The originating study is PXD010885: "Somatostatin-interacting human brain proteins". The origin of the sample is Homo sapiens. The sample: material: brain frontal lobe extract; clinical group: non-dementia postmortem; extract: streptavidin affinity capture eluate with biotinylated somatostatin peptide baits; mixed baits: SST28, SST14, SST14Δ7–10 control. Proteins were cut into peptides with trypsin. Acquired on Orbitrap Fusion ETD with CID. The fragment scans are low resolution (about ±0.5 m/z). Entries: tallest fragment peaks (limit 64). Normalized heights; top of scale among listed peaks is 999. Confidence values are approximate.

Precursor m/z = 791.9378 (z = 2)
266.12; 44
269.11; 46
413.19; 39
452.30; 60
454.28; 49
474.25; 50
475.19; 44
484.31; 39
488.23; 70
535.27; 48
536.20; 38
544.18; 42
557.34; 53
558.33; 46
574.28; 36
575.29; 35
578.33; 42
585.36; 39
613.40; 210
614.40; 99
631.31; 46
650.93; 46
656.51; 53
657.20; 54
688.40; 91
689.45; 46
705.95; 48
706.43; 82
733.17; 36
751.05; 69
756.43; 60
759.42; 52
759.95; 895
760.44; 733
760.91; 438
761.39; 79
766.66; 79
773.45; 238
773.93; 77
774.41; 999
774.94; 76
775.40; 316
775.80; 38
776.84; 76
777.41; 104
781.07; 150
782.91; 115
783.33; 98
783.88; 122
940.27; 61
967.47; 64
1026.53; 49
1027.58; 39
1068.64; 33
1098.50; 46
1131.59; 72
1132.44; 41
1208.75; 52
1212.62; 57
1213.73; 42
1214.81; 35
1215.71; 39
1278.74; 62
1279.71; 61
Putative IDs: {"[+304.2054]-FTM[+15.9949]VQVWPVR": "90%"}
Calculated mass: 1581.8644 Da
Matched intensity: 10%
Bonds covered: 4 of 9
Residues whose order the peaks leave open: T2-Q5, P8-R10
Peaks accounted for:
266.12; 44 [?]
269.11; 46 [?]
413.19; 39 [?]
452.30; 60 [b1]
454.28; 49 [?]
474.25; 50 [?]
475.19; 44 [?]
484.31; 39 [?]
488.23; 70 [?]
535.27; 48 [b2-H2O]
536.20; 38 [?]
544.18; 42 [?]
557.34; 53 [y4]
558.33; 46 [?]
574.28; 36 [?]
575.29; 35 [?]
578.33; 42 [?]
585.36; 39 [?]
613.40; 210 [?]
614.40; 99 [?]
631.31; 46 [?]
650.93; 46 [?]
656.51; 53 [y5]
657.20; 54 [?]
688.40; 91 [?]
689.45; 46 [?]
705.95; 48 [?]
706.43; 82 [?]
733.17; 36 [?]
751.05; 69 [?]
756.43; 60 [?]
759.42; 52 [?]
759.95; 895 [?]
760.44; 733 [?]
760.91; 438 [?]
761.39; 79 [?]
766.66; 79 [?]
773.45; 238 [?]
773.93; 77 [?]
774.41; 999 [?]
774.94; 76 [?]
775.40; 316 [?]
775.80; 38 [?]
776.84; 76 [?]
777.41; 104 [?]
781.07; 150 [?]
782.91; 115 [precursor-H2O 2+]
783.33; 98 [?]
783.88; 122 [precursor-NH3 2+]
940.27; 61 [?]
967.47; 64 [?]
1026.53; 49 [b6]
1027.58; 39 [b6 M+1]
1068.64; 33 [?]
1098.50; 46 [?]
1131.59; 72 [y9]
1132.44; 41 [y9 M+1]
1208.75; 52 [?]
1212.62; 57 [b7]
1213.73; 42 [b7 M+1]
1214.81; 35 [?]
1215.71; 39 [?]
1278.74; 62 [?]
1279.71; 61 [?]